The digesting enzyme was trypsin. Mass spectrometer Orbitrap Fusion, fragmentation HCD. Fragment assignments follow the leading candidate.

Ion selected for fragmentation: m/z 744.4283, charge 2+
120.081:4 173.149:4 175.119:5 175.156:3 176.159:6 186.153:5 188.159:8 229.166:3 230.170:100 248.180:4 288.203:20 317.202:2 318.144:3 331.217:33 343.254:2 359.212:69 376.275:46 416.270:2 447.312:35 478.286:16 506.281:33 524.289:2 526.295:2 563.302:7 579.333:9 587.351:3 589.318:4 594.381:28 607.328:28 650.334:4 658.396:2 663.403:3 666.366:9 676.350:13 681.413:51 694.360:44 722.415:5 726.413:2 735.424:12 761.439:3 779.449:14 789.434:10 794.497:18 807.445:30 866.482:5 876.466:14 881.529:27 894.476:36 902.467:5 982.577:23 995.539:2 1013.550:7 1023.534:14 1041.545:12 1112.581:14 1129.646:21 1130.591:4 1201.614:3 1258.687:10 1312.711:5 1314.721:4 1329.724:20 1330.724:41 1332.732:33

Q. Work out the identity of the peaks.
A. 376.275 is y1; 447.312 is y2; 594.381 is y3; 681.413 is y4; 794.497 is y5; 881.529 is y6; 982.577 is y7; 1129.646 is y8; 359.212 is b1; 506.281 is b2; 607.328 is b3; 694.360 is b4; 807.445 is b5; 894.476 is b6; 1041.545 is b7; 1112.581 is b8; 663.403 is y4-18; 589.318 is b3-18; 676.350 is b4-18; 789.434 is b5-18; 876.466 is b6-18; 1023.534 is b7-18; 331.217 is a1; 478.286 is a2; 579.333 is a3; 666.366 is a4; 779.449 is a5; 866.482 is a6; 1013.550 is a7; 735.424 is parent-18^2+; 120.081 is imm. F; 230.170 is intact tag

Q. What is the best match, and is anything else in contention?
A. (+229.16)-EFTSLSFAK(+229.16)
Estimated confidence: high, 99%

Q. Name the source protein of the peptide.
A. UDP-glucose:glycoprotein glucosyltransferase (Uggt, Q09332), residues 583 to 591.

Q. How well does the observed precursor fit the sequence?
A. m/z (calc) = 744.4291; error = -1.1 ppm.